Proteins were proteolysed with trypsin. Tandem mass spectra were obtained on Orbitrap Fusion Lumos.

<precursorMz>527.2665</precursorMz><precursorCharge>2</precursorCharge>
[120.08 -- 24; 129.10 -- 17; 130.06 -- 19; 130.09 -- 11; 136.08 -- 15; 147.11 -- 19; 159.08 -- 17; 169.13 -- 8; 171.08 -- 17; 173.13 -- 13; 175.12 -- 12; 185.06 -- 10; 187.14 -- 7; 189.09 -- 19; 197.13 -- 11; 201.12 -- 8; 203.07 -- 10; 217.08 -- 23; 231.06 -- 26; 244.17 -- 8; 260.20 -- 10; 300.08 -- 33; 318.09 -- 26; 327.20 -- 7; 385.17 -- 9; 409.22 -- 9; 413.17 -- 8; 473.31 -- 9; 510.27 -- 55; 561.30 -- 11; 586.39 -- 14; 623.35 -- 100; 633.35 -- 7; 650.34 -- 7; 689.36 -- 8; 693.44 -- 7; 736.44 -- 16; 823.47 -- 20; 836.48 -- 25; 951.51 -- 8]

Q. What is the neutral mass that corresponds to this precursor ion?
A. Multiplying (m/z − 1.00728) by 2 gives a neutral mass of 1052.518 Da.

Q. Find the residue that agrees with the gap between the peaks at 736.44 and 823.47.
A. The gap comes to 87.03. The residue that fits is serine (S), residue mass 87.03.

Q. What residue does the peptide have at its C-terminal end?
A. It is arginine (R).

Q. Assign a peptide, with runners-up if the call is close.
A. DDSIITAYR
Estimated confidence: 99%

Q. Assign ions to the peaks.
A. y5 623.35, y4 510.27, b3-H2O 300.08, b3 318.09, b2 231.06, y7 823.47, y6 736.44, Y immonium 136.08, internal SI-CO 173.13, y1 175.12, a2 203.07, y3 409.22, b4-H2O 413.17, internal SI 201.12

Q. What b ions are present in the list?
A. b2 and b3.

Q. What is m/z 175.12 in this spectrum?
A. The signal at m/z 175.12 is annotated y1: the last residue (R), charge 1+.